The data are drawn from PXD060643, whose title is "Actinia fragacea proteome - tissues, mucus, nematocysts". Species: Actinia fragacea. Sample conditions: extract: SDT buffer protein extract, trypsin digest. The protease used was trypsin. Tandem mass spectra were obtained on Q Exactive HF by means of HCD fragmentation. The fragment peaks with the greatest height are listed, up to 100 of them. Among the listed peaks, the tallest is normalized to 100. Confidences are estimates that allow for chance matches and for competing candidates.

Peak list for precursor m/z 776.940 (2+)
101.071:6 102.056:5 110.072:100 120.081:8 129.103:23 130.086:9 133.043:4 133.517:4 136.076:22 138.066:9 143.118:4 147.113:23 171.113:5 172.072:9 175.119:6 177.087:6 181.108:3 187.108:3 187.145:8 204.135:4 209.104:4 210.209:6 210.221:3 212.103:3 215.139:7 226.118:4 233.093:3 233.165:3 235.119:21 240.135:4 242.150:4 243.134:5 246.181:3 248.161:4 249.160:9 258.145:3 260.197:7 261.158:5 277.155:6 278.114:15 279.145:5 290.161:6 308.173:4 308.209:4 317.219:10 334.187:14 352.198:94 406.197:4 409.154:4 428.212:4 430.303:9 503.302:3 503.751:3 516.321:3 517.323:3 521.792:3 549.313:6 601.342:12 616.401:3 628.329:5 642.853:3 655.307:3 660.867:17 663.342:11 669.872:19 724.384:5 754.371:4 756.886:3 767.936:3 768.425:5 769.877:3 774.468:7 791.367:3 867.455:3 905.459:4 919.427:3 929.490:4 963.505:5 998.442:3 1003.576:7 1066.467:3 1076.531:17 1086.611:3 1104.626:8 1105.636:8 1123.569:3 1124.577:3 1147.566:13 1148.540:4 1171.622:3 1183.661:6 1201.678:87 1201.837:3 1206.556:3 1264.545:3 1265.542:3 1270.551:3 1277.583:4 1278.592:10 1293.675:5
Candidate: TLHPTTQGTSVLGIK
Match confidence: 99%
Elemental formula: C68H117N19O22 | Calculated mass: 1551.8621 Da | Bonds covered: 10 of 14 | Protein match: Proteasome subunit beta (LOC116306406, A0A6P8J431) | Precursor neutral mass: 1551.865 Da | Stretches of unproven order: T1-L2, T6-Q7, G8-T9, S10-V11
Identified fragments:
immonium H	110.07
b3	352.20
y12	1201.68
y1	147.11
y1-H2O	129.10
int HP	235.12
y13++	669.87
y13-H2O++	660.87
b3-H2O	334.19
y12++	601.34
y3	317.22
y4	430.30
y1-NH3	130.09
a2	187.15
y11	1104.63
y11 M+1	1105.64
y2	260.20
y8	774.47
b2	215.14
y10	1003.58
immonium Q	101.07
y12-H2O	1183.66
precursor-NH3++	768.43
b13	1293.68
int LG	171.11
int LG-CO	143.12
int PTTQ	428.21
b11 M+1	1124.58
b10-H2O++	503.75
y11-H2O	1086.61
b11	1123.57
precursor-H2O++	767.94
int SV	187.11
y6	616.40